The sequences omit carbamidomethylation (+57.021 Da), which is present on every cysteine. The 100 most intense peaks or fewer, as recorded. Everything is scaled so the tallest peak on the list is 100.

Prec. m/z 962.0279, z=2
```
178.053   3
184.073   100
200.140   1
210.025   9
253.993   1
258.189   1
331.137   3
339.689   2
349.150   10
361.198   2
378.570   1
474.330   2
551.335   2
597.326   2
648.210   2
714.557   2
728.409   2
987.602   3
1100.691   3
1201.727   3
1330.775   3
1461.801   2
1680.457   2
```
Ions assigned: 474.33: y4; 987.60: y9; 1100.69: y10 +I; 1201.73: y11 +T; 1330.78: y12 +E; 1461.80: y13 +M; 349.15: b3 +FSN; 331.14: b3-H2O
ID: FSNLMETITGIIETLIK
Probability correct: 90%
Modifications: none
Formula: C87H147N19O27S
Mass error: -1.1 ppm
Share of listed intensity explained: 17%
Protein match: Apolipoprotein B-100 (apoba, A0A1S3SQ44)
Location: 4171-4187
Neutral mass: 1922.041 Da
Stretches of unproven order: F1-N3, T9-E13, T14-K17

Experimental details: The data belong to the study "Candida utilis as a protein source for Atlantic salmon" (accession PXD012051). Species: Salmo salar. The sample: material: blood plasma. Digestion protease: trypsin. Spectrometer: Q Exactive.